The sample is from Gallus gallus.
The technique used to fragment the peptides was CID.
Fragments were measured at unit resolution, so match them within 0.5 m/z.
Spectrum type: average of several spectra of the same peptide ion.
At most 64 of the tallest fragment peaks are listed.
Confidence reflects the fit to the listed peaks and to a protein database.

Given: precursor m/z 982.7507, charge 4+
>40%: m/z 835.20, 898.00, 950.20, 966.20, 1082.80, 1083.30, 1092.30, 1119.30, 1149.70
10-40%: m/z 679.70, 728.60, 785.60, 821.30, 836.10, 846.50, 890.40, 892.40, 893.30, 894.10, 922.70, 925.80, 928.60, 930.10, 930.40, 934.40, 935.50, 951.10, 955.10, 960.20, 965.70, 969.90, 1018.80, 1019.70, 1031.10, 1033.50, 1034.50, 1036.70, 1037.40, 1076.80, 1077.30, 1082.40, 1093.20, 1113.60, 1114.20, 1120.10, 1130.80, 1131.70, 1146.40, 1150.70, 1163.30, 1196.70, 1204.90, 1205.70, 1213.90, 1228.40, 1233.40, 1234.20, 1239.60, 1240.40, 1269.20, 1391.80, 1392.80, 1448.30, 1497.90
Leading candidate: IVETLQHIVLNNQQDFHDDVSYRFLEVVQLC(cam)R 0.99
Mods: carbamidomethylation on C31 | Chemical formula: C174H271N49O53S | Intensity explained: 36% | From protein: Vitellogenin-2 (VTG2, P02845) | Species: Gallus gallus
Peak labels:
mz,ion
785.60,y12^2
835.20,y13^2
950.20,y15^2
1018.80,y16^2
1092.30,y17^2
728.60,y17^3
1149.70,y18^2
1213.90,y19^2
890.40,y21^3
1391.80,y22^2
1497.90,y24^2
1036.70,y25^3
1082.40,y26^3
1239.60,y30^3
821.30,b7
934.40,b8
1033.50,b9
1130.80,b19^2
935.50,b8 isotope
1034.50,b9 isotope